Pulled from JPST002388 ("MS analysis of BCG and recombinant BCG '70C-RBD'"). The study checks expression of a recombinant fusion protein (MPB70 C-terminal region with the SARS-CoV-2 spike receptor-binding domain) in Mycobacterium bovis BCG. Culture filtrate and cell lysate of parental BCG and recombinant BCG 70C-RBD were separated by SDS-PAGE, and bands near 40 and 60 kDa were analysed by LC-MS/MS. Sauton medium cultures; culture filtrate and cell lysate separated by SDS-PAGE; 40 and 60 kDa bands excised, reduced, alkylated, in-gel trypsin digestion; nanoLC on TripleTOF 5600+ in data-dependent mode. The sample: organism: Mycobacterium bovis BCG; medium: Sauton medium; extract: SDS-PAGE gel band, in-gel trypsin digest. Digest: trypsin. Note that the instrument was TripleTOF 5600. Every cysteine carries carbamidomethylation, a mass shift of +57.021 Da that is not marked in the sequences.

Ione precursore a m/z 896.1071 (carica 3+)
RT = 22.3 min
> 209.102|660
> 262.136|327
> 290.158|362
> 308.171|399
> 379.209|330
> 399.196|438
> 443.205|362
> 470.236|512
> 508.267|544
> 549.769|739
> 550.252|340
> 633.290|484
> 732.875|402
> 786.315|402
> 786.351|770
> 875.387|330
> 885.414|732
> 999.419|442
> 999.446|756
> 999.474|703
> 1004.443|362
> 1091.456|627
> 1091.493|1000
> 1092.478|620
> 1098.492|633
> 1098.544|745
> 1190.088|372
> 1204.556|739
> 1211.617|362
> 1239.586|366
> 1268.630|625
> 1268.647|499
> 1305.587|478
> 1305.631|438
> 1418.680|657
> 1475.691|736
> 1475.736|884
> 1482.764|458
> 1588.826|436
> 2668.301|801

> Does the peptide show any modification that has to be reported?
Negative.

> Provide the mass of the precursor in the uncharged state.
2685.299 Da, calculated as (m/z − 1.00728) × 3.

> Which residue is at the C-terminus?
Residue: lysine (K).

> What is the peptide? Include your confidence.
HAVAEYDVNVIGLTLSENQYAHDK
Estimated probability: 99%

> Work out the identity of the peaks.
m/z 209.102: b2
m/z 262.136: y2
m/z 290.158: b3-H2O
m/z 308.171: b3
m/z 379.209: b4
m/z 399.196: y3
m/z 443.205: b8++
m/z 470.236: y4
m/z 549.769: b10++
m/z 633.290: y5
m/z 732.875: b14-H2O++
m/z 786.351: b7
m/z 875.387: y7
m/z 885.414: b8
m/z 999.446: b9
m/z 1004.443: y8
m/z 1091.493: y9
m/z 1190.088: y21++
m/z 1204.556: y10
m/z 1211.617: b11
m/z 1268.630: b12
m/z 1305.587: y11
m/z 1418.680: y12
m/z 1475.691: y13
m/z 1482.764: b14
m/z 1588.826: y14

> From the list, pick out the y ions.
y2, y3, y4, y5, y7, y8, y9, y10, y11, y12, y13, y14 and y21.

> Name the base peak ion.
The peak at m/z 1091.493 belongs to y9, i.e. the last 9 residues (SENQYAHDK), charge 1+.

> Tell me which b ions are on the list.
b2, b3, b4, b7, b8, b9, b10, b11, b12 and b14.

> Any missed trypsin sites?
Zero missed sites.